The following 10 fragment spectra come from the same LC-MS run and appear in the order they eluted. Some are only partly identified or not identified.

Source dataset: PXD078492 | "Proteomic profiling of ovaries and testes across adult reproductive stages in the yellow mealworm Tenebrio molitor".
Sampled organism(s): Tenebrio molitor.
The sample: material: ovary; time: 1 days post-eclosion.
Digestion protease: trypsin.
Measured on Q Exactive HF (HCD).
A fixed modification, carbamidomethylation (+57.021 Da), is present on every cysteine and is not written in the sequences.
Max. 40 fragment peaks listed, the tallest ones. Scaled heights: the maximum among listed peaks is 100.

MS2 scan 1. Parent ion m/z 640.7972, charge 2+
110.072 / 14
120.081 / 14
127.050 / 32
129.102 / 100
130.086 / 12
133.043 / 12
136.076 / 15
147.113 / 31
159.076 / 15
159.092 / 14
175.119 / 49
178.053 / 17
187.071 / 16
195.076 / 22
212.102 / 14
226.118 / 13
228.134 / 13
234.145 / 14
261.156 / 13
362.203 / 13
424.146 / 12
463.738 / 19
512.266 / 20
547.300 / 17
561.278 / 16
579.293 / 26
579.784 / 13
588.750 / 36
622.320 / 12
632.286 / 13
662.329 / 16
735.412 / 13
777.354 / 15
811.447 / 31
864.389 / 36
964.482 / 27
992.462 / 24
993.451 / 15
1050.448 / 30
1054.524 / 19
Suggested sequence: CKGCTINWNK
Certainty: 0.85
Modified residues: only the fixed ones
Chemical formula: C53H85N17O16S2
Calculated monoisotopic mass: 1279.5802 Da
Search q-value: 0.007
Source protein: Nucleosome assembly protein NAP-1 (GEV33_010824, A0A8J6HDA7)
Location: 248-257
Observed mass: 1279.580 Da
Order not shown by the fragments: C1-K2, G3-I6, N7-W8
Peak assignments: 129.102 (y1-H2O), 130.086 (y1-NH3), 133.043 (a1), 147.113 (y1), 159.092 (Imm-W), 261.156 (y2), 561.278 (y4), 632.286 (prec-NH3 2+), 992.462 (y8)

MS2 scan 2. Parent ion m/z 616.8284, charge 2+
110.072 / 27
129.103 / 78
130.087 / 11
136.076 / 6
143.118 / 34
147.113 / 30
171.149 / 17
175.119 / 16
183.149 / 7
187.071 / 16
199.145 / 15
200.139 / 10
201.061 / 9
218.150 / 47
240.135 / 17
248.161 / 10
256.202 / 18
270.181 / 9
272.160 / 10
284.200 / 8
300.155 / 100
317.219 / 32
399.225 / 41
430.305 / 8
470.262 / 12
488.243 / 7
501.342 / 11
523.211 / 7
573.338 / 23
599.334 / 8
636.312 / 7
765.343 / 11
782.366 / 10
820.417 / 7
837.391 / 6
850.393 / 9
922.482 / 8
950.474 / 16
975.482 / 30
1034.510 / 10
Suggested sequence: VVALNSAGEASSK
Certainty: 0.80
Observed mass: 1231.642 Da
Peak assignments: 129.103 (y1-H2O), 130.087 (y1-NH3), 147.113 (y1), 171.149 (a2), 199.145 (b2), 270.181 (b3), 850.393 (y9), 1034.510 (y11)

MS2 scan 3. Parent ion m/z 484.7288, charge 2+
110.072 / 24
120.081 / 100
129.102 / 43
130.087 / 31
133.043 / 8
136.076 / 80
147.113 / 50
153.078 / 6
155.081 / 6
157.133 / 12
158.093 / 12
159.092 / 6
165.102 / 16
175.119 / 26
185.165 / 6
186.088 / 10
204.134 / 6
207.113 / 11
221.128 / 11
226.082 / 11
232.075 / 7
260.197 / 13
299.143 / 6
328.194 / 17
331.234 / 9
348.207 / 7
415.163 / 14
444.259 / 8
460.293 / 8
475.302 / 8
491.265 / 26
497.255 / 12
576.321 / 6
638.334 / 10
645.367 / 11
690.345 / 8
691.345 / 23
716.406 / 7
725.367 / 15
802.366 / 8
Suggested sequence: ENSFCALK
Certainty: 0.99
Modified residues: only the fixed ones
Chemical formula: C41H65N11O14S
Calculated monoisotopic mass: 967.4433 Da
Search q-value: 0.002
Source protein: Uncharacterized protein (GEV33_006799, A0A8J6HJX3)
Location: 59-66
Observed mass: 967.443 Da
Order not shown by the fragments: E1-N2
Peak assignments: 120.081 (Imm-F), 129.102 (y1-H2O), 130.087 (y1-NH3), 133.043 (Imm-C(cam)), 147.113 (y1), 226.082 (b2-H2O), 260.197 (y2), 331.234 (y3), 491.265 (y4), 638.334 (y5), 725.367 (y6)

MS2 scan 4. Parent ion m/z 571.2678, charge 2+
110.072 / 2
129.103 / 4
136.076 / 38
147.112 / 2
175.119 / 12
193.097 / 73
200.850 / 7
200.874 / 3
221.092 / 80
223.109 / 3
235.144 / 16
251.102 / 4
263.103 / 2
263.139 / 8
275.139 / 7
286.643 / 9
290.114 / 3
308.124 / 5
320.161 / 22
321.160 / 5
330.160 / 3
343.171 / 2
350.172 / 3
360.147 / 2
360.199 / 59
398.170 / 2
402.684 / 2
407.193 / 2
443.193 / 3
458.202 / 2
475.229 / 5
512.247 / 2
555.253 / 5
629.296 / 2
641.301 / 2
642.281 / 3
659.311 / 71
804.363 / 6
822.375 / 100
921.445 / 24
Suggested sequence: GYVYSPDGQR
Certainty: 0.99
Modified residues: none
Chemical formula: C50H72N14O17
Calculated monoisotopic mass: 1140.5200 Da
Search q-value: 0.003
Observed mass: 1140.521 Da
Order not shown by the fragments: G1-Y2, G8-Q9
Peak assignments: 136.076 (Imm-Y), 175.119 (y1), 193.097 (a2), 221.092 (b2), 223.109 (YS-CO internal), 235.144 (YV-CO internal), 251.102 (YS internal), 263.139 (YV internal), 286.643 (y5 2+), 320.161 (b3), 330.160 (y6 2+), 343.171 (y3-NH3), 350.172 (VYS internal), 360.199 (y3), 398.170 (PDGQ internal), 402.684 (y7-H2O 2+), 458.202 (y4-NH3), 475.229 (y4), 555.253 (y5-NH3), 641.301 (y6-H2O), 642.281 (y6-NH3), 659.311 (y6), 804.363 (y7-H2O), 822.375 (y7), 921.445 (y8)

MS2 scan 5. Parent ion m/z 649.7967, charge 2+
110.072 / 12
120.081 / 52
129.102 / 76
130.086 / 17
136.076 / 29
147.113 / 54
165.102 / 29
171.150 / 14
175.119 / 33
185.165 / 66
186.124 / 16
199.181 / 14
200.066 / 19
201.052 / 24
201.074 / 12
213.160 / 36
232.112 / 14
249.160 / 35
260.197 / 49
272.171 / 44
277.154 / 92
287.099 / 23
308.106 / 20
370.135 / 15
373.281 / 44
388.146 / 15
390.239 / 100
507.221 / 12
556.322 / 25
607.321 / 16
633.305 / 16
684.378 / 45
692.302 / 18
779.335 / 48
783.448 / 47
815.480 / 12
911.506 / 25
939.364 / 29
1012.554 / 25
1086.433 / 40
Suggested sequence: LVFCSGQCAEK
Certainty: 0.98
Modified residues: only the fixed ones
Chemical formula: C54H87N15O18S2
Calculated monoisotopic mass: 1297.5795 Da
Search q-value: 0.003
Source protein: Uncharacterized protein (GEV33_011694, A0A8J6HAR9)
Location: 122-132
Observed mass: 1297.579 Da
Order not shown by the fragments: L1-V2, G6-Q7, C8-E10
Peak assignments: 120.081 (Imm-F), 129.102 (y1-H2O), 130.086 (y1-NH3), 147.113 (y1), 185.165 (a2), 213.160 (b2), 507.221 (y4), 692.302 (y6), 779.335 (y7), 939.364 (y8), 1086.433 (y9)

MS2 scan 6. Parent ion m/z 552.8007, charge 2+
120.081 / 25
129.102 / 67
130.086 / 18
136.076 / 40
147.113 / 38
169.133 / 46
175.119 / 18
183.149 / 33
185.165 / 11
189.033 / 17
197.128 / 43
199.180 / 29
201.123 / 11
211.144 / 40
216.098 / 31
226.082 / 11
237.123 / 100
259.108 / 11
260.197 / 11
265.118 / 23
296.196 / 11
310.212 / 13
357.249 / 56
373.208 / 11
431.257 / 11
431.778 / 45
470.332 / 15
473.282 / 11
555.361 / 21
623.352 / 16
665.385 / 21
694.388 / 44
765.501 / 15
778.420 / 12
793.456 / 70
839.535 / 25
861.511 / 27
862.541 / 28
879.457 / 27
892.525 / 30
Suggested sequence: NEPVLEYLK
Certainty: 0.80
Observed mass: 1103.587 Da
Peak assignments: 129.102 (y1-H2O), 130.086 (y1-NH3), 136.076 (Imm-Y), 147.113 (y1), 216.098 (a2), 226.082 (b2-H2O), 260.197 (y2), 431.257 (y7 2+), 665.385 (y5), 861.511 (y7)
Looks chimeric with: LPVVAATIYR (2+), giving 175.119 (y1), 211.144 (b2), 310.212 (b3), 623.352 (y5), 694.388 (y6), 793.456 (y7), 892.525 (y8)

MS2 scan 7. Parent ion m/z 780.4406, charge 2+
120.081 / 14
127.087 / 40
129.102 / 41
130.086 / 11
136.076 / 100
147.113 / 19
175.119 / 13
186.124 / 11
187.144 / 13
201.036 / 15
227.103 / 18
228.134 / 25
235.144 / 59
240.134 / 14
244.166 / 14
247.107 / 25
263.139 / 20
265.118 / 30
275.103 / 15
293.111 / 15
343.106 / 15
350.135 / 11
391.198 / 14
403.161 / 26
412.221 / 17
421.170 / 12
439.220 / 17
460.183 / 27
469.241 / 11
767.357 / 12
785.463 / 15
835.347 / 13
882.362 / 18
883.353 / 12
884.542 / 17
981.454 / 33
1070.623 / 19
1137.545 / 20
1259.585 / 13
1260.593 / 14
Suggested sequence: INYVWVSGQLRPK
Certainty: 0.95
Modified residues: none
Chemical formula: C73H114N20O18
Calculated monoisotopic mass: 1558.8620 Da
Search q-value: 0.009
Source protein: Protein unzipped (GEV33_013812, A0A8J6H6G2)
Location: 188-200
Observed mass: 1558.867 Da
Order not shown by the fragments: I1-N2, V4-V6, S7-R11
Peak assignments: 129.102 (y1-H2O), 130.086 (y1-NH3), 136.076 (Imm-Y), 147.113 (y1), 228.134 (b2), 244.166 (y2), 391.198 (b3), 785.463 (y7)

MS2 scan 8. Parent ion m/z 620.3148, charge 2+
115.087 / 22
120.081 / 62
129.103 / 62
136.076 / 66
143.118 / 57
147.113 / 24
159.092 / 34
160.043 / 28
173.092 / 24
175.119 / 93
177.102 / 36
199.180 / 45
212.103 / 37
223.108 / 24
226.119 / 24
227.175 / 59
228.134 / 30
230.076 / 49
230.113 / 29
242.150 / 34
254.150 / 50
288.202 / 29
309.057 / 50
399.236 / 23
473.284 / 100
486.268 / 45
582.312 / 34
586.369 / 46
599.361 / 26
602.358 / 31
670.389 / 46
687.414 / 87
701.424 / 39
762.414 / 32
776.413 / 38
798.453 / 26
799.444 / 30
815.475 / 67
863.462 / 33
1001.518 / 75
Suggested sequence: unassigned
Observed mass: 1238.615 Da

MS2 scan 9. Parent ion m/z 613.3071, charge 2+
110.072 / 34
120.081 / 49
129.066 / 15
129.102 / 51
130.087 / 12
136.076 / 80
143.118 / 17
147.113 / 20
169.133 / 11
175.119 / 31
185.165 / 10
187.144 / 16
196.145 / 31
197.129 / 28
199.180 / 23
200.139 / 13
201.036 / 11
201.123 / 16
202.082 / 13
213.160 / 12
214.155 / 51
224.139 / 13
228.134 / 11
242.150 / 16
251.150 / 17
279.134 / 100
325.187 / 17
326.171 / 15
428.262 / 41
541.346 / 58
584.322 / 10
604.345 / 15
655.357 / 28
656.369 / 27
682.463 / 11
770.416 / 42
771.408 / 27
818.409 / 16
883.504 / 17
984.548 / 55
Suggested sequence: not identified
Observed mass: 1224.600 Da

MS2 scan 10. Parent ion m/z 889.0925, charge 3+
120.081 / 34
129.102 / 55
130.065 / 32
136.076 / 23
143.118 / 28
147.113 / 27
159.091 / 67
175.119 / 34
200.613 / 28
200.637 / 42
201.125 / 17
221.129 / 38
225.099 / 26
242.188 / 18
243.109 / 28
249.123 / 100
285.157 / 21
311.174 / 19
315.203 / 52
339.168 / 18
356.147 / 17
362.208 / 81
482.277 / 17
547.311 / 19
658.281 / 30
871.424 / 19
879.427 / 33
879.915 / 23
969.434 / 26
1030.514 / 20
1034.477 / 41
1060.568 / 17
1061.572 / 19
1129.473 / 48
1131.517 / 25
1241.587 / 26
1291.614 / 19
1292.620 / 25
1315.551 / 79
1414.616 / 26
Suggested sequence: LGNELAPEEVKDEPQAEWEADPAK
Certainty: 0.60
Observed mass: 2664.256 Da
Peak assignments: 129.102 (y1-H2O), 143.118 (a2), 147.113 (y1), 159.091 (Imm-W), 201.125 (y2-NH3), 285.157 (b3), 315.203 (y3), 356.147 (PEE internal), 1034.477 (y18 2+), 1241.587 (y11)